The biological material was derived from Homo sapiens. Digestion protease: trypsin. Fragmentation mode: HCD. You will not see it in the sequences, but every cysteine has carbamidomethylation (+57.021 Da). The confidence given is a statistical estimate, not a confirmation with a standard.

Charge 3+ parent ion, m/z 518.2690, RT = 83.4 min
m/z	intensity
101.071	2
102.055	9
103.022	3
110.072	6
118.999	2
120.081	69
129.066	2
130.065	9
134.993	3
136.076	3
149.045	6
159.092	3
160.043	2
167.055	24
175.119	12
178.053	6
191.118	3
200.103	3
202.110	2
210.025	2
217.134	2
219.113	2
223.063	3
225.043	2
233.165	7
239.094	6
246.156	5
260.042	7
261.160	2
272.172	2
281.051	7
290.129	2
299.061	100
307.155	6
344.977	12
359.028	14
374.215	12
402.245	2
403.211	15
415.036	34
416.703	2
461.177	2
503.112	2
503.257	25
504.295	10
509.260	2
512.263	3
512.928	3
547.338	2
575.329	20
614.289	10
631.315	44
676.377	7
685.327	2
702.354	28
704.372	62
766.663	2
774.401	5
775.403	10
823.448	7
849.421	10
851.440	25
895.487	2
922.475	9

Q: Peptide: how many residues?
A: The peptide is 13 residues long.

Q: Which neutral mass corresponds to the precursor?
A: Evaluating 3 × (m/z − 1.00728) gives 1551.785 Da.

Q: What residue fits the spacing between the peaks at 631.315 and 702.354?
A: Between the peaks lies a gap of 71.039, matching alanine (A), for which the residue mass is 71.037.

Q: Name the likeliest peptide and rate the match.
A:
1. RFSLAEFAQEQAR (prob. 0.99)

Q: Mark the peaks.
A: 175.119 y1+ | 246.156 y2+ | 374.215 y3+ | 503.257 y4+ | 631.315 y5+ | 702.354 y6+ | 849.421 y7+ | 504.295 b4+ | 575.329 b5+ | 704.372 b6+ | 851.440 b7+ | 922.475 b8+ | 614.289 y5-NH3+ | 307.155 y5-H2O++ | 685.327 y6-NH3+ | 416.703 y7-NH3++ | 547.338 a5+ | 676.377 a6+ | 823.448 a7+ | 512.263 parent-H2O+++ | 191.118 internal FA-CO | 200.103 internal AQ | 219.113 internal FA | 101.071 immonium Q | 102.055 immonium E | 120.081 immonium F

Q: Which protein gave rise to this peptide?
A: Cysteine/serine-rich nuclear protein 1 (CSRNP1, Q96S65), residues 122 to 134.

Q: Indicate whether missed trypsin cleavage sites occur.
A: The count is 1, after R1.

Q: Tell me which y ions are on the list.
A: y1, y2, y3, y4, y5, y6 and y7.

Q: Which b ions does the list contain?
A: b4, b5, b6, b7 and b8.